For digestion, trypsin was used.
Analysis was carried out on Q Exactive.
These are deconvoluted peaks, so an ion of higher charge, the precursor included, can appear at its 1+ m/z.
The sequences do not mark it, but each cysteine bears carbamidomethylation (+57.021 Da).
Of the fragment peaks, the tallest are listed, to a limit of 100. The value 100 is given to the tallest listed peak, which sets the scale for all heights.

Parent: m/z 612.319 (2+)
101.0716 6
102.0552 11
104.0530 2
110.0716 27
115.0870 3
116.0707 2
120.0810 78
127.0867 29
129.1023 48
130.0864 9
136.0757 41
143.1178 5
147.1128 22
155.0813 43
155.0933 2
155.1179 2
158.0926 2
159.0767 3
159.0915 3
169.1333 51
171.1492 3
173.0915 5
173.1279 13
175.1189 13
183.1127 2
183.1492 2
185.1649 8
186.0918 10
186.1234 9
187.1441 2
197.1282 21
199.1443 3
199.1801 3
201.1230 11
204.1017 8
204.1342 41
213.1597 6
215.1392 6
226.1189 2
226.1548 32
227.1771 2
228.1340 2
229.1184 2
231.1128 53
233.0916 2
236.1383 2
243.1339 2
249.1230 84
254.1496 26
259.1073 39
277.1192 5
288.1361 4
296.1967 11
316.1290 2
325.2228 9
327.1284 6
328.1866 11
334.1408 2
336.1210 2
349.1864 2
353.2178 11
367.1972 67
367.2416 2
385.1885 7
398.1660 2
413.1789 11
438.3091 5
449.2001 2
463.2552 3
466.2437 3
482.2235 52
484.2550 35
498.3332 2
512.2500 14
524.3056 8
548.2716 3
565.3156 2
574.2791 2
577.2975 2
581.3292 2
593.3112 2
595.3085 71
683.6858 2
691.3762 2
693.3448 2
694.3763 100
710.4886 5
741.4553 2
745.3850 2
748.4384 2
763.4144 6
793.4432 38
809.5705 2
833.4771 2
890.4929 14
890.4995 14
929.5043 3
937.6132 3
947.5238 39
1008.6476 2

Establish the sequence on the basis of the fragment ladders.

Given a precursor m/z of 612.319 and a charge of 2+, the neutral mass equals 1222.623 Da.

Beginning at water plus a proton (19.018), read the y ions from the C-terminus:
y1 147.1128: +128.0950 = K
y2 204.1342: +57.0214 = G
y3 367.1972: +163.0630 = Y
y4 482.2235: +115.0263 = D
y5 595.3085: +113.0850 = L/I
y6 694.3763: +99.0678 = V
y7 793.4432: +99.0669 = V
y8 890.4995: +97.0563 = P
y9 947.5238: +57.0243 = G
Subtracting the last y ion from MH+: 276.11 = maybe E + F; order not shown

In the b series, reading runs from the N-terminus and begins at a proton (1.007):
b2 277.1192: +276.1119 = maybe E + F; order not shown
b3 334.1408: +57.0216 = G

These steps get as far as <276.1119>GPVVLDYGK, leaving the gaps open. Mass does not tell L from I, so L stands for either.

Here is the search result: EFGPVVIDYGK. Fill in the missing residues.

- EF: calculated 276.111, observed 276.1119
The peptide's calculated mass is 1222.623 Da.

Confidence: high
Peak labels: 102.06 (a1) | 120.08 (imm F) | 127.09 (int(GP-CO)) | 129.10 (y1-H2O) | 130.09 (y1-NH3) | 136.08 (imm Y) | 147.11 (y1) | 155.08 (int(GP)) | 169.13 (int(PV-CO)) | 171.15 (int(VV-CO)) | 185.16 (int(VI-CO)) | 186.12 (y2-H2O) | 197.13 (int(PV)) | 199.14 (int(VV)) | 201.12 (int(ID-CO)) | 204.13 (y2) | 213.16 (int(VI)) | 229.12 (int(ID)) | 249.12 (a2) | 254.15 (int(GPV)) | 259.11 (b2-H2O) | 277.12 (b2) | 296.20 (int(PVV)) | 316.13 (b3-H2O) | 328.19 (int(VID)) | 334.14 (b3) | 336.12 (int(DYG)) | 349.19 (y3-H2O) | 353.22 (int(GPVV)) | 367.20 (y3) | 413.18 (b4-H2O) | 449.20 (int(IDYG)) | 482.22 (y4) | 512.25 (b5-H2O) | 524.31 (int(PVVID)) | 577.30 (y5-H2O) | 595.31 (y5) | 694.38 (y6) | 793.44 (y7) | 890.50 (y8) | 929.50 (y9-H2O) | 947.52 (y9)